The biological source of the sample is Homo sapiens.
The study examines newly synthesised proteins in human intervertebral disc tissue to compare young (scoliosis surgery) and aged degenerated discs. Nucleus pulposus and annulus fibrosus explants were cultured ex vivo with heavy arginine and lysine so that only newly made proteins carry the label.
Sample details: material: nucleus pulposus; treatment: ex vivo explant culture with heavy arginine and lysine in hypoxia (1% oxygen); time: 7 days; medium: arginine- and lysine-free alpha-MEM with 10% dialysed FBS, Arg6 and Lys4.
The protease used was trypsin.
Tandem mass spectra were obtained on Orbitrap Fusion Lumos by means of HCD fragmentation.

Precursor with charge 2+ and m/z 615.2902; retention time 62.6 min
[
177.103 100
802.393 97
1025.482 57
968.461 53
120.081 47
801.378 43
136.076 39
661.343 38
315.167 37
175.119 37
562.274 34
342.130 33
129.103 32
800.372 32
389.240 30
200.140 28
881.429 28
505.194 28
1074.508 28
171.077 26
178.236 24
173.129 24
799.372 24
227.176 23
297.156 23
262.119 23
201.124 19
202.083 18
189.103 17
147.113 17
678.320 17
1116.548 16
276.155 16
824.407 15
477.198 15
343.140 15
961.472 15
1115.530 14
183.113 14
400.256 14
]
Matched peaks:
m/z 175.119: y1
m/z 562.274: y5
m/z 661.343: y6
m/z 824.407: y7
m/z 881.429: y8
m/z 968.461: y9
m/z 1025.482: y10
m/z 262.119: b2
m/z 177.103: a1
m/z 202.083: internal-GSG
m/z 120.081: Imm-F
m/z 136.076: Imm-Y
Plausible peptides: {"(cam)-FGSGYVSGWGR": 0.85}
Theoretical neutral mass: 1228.5625 Da
Matched intensity: 40%
Bond coverage: 7 of 10
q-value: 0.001
Protein match: Coagulation factor IX (F9, P00740)
Residues: 348-358
Residues whose order the peaks leave open: S7-G10